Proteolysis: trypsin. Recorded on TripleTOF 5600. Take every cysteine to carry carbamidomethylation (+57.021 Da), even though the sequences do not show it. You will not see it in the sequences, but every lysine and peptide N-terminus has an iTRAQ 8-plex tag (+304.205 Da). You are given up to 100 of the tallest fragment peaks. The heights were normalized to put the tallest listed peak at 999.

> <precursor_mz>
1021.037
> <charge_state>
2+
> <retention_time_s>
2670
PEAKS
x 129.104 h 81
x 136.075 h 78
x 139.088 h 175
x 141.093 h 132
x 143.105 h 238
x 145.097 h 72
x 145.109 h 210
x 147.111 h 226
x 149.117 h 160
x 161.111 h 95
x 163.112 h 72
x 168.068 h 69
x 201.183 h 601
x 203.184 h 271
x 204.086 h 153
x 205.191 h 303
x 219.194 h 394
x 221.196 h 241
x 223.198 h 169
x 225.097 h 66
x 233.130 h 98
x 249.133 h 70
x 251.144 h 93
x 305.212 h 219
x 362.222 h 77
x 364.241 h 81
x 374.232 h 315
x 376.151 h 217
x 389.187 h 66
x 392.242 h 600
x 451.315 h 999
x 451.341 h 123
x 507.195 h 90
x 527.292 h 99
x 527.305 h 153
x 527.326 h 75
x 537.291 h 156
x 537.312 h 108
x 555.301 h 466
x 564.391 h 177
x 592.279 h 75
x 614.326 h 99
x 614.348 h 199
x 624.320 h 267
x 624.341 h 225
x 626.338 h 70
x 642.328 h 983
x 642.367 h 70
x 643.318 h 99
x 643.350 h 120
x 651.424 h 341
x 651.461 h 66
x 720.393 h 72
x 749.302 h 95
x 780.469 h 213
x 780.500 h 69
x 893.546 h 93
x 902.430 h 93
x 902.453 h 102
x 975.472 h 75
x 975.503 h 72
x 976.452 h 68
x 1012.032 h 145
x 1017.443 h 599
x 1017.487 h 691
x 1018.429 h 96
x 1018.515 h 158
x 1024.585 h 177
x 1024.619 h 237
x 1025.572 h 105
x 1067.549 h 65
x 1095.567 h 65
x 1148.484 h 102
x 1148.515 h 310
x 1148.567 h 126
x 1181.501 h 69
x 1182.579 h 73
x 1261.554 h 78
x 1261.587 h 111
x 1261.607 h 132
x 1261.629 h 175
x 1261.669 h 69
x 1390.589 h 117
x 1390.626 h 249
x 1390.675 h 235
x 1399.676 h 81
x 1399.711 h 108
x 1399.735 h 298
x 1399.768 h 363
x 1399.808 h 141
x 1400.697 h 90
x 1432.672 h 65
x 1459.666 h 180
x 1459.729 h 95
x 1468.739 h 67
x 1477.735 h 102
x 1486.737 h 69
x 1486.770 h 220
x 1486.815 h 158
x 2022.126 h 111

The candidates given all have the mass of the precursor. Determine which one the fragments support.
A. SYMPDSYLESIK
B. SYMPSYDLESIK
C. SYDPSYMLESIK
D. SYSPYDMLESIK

Option D. Matched b and y ions by option: 10 for A, 10 for B, 12 for C and 15 for D.

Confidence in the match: 99%
Explained peaks: immonium Y 136.075, whole tag 305.212, a1 364.241, b1 392.242, y1 451.315, a2 527.305, b2-H2O 537.291, b2 555.301, y2 564.391, a3 614.348, b3-H2O 624.320, b3 642.328, y3 651.424, y4 780.469, y5 893.546, b5 902.453, precursor-H2O 2+ 1012.032, b6 1017.487, y6 1024.585, b7 1148.515, b8 1261.607, b9 1390.626, y9 1399.735, b10-H2O 1459.666, y10-H2O 1468.739, y10 1486.770